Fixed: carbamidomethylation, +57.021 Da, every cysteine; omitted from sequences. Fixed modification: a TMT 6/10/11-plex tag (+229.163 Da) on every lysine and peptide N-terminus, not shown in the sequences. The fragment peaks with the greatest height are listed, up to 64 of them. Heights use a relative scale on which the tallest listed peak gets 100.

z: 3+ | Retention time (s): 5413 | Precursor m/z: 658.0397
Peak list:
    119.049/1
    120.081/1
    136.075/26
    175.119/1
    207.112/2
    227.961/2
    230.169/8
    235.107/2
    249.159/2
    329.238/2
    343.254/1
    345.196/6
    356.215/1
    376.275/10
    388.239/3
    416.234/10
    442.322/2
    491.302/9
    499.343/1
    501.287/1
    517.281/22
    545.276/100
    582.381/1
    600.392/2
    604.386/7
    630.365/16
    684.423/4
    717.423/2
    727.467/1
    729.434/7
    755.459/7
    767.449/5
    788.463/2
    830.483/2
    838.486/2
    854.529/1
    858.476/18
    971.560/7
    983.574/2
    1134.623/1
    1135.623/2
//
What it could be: {"VLGTEELYAYLDK": "99%"}
Monoisotopic mass: 1971.0970 Da
Error: +0.1 ppm
Intensity explained: 36%
Backbone bonds with an ion: 12 of 12
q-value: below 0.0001
Protein: Casein kinase II subunit alpha (CkIIalpha, P08181)
Residues: 246-258
Neutral mass: 1971.097 Da
Order not fixed by the main ion series: none
Annotation: 136.075 = Imm-Y; 230.169 = cleaved tag; 329.238 = b1; 376.275 = y1; 442.322 = b2; 491.302 = y2; 499.343 = b3; 582.381 = b4-H2O; 600.392 = b4; 604.386 = y3; 729.434 = b5; 767.449 = y4; 830.483 = a6; 838.486 = y5; 858.476 = b6; 971.560 = b7; 1134.623 = b8

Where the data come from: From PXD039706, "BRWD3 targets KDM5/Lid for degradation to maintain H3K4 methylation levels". Organism(s): Drosophila melanogaster. Enzyme: trypsin. Instrument and fragmentation method: Orbitrap Fusion, HCD.